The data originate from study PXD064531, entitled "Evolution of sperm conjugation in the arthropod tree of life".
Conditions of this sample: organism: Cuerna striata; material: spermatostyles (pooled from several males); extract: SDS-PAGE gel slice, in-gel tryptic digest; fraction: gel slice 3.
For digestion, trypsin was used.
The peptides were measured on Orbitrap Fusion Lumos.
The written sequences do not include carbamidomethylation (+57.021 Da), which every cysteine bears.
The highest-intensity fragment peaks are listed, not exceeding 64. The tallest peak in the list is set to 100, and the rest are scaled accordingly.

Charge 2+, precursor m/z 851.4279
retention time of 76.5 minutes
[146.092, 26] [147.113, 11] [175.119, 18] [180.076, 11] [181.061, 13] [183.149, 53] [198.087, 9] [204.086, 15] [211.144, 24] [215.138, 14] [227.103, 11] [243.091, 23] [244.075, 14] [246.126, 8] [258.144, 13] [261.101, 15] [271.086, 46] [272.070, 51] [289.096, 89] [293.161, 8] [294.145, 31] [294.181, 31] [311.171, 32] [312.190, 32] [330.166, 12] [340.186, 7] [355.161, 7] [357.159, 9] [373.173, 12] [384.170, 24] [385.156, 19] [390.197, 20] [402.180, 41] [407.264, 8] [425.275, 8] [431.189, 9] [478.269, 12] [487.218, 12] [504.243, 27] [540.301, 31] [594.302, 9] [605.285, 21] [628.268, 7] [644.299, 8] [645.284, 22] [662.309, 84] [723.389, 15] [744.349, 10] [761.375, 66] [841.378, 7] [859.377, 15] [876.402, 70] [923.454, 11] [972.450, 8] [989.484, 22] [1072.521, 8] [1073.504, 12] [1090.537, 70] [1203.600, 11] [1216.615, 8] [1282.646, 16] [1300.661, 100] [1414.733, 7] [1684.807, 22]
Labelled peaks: 147.113 y1, 390.197 y3, 504.243 y4, 605.285 y5, 662.309 y6, 761.375 y7, 876.402 y8, 989.484 y9, 1090.537 y10, 1203.600 y11, 1300.661 y12, 289.096 b2, 402.180 b3, 258.144 y2-H2O, 373.173 y3-NH3, 487.218 y4-NH3, 644.299 y6-H2O, 645.284 y6-NH3, 744.349 y7-NH3, 859.377 y8-NH3, 972.450 y9-NH3, 1072.521 y10-H2O, 1073.504 y10-NH3, 1282.646 y12-H2O, 271.086 b2-H2O, 272.070 b2-NH3, 384.170 b3-H2O, 385.156 b3-NH3, 594.302 b5-H2O, 923.454 b8-H2O, 261.101 a2, 183.149 int. LP-CO, 211.144 int. LP, 215.138 int. IT, 294.181 int. PIT-H2O, 312.190 int. PIT, 330.166 int. TID, 425.275 int. LPIT, 540.301 int. PITID
Match: QCLPITIDVGTNNEK
Certainty: 0.99
Modified residues: only the fixed ones | Molecular formula: C71H120N20O26S | Monoisotopic mass: 1700.8403 Da | Precursor mass error: +0.5 ppm | Share of listed intensity explained: 77% | Backbone bonds with an ion: 12 of 14 | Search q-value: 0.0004 | Protein: Malic enzyme (g.35329, A0A1B6FNU9) | Location: 13-27 | Cleavage: one end was not made by the enzyme